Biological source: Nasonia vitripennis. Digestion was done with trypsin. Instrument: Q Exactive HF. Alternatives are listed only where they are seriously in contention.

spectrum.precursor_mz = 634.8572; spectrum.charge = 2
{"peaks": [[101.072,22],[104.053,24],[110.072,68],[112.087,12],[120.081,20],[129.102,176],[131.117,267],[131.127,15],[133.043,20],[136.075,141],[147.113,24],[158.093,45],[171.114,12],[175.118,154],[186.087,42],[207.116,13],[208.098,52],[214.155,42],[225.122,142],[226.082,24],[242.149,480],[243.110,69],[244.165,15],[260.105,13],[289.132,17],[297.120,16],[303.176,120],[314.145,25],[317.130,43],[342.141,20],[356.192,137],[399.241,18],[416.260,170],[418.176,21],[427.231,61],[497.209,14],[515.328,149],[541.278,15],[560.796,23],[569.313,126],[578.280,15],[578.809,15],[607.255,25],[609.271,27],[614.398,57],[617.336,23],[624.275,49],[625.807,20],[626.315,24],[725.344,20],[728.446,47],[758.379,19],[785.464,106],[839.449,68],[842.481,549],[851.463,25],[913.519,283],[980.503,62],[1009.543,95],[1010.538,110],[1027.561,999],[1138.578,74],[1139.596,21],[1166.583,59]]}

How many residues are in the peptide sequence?
Peptide length = 12 residues.

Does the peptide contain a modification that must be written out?
No, none.

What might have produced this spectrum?
* IQNAGGNVVIQR (0.99)

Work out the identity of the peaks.
immonium Q at 101.072, immonium R-NH3 at 112.087, y1-NH3 at 158.093, y1 at 175.118, internal-NA at 186.087, a2 at 214.155, b2-NH3 at 225.122, b2 at 242.149, internal-QN at 243.110, y2 at 303.176, internal-QNA at 314.145, b3 at 356.192, y3 at 416.260, b4 at 427.231, y4 at 515.328, y5 at 614.398, y6 at 728.446, y7 at 785.464, y8 at 842.481, y9 at 913.519, y10-NH3 at 1010.538, y10 at 1027.561

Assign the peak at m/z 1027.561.
m/z 1027.561, ion y10, the last 10 residues (NAGGNVVIQR), charge 1+.

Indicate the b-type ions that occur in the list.
b2, b3 and b4.